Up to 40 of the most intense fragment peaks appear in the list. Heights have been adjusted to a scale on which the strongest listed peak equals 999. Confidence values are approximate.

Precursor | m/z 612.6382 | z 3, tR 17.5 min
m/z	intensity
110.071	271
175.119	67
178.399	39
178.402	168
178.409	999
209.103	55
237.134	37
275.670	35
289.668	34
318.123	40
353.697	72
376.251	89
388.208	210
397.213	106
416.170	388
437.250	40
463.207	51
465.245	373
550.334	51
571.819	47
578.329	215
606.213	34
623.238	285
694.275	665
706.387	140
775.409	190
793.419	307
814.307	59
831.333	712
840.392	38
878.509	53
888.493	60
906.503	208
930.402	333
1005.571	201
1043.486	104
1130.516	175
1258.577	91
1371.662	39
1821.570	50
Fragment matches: 175.119 -> y1 +R | 463.207 -> y3 +QC(cam) | 623.238 -> y4 +C(cam) | 694.275 -> y5 +A | 831.333 -> y6 +H | 416.170 -> y6(2+) | 930.402 -> y7 +V | 1043.486 -> y8 +L | 1130.516 -> y9 +S | 1258.577 -> y10 +Q | 1371.662 -> y11 +I | 465.245 -> b1 +(tmtpro)-C(cam) | 578.329 -> b2 +I | 706.387 -> b3 +Q | 793.419 -> b4 +S | 906.503 -> b5 +L | 1005.571 -> b6 +V | 571.819 -> b7(2+) +H | 318.123 -> y2-NH3 | 606.213 -> y4-NH3 | 814.307 -> y6-NH3 | 775.409 -> b4-H2O | 888.493 -> b5-H2O | 437.250 -> a1 | 550.334 -> a2 | 878.509 -> a5 | 209.103 -> int(HA) | 237.134 -> int(VH) | 110.071 -> immonium H
Potential peptides:
#1 (tmtpro)-C(cam)IQSLVHAC(cam)QC(cam)R [99%]
Elemental formula: C68[13C]7H127N23[15N]2O22S3 | Calculated mass: 1834.8925 Da | Cleavages seen: 10 of 11 | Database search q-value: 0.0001 | Observed mass: 1834.893 Da | Order not fixed by the main ion series: Q10-C11

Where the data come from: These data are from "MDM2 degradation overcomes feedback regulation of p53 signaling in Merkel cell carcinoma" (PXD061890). The sample is from Homo sapiens. Digestion: trypsin. How were the spectra acquired? On Orbitrap Fusion Lumos, using HCD.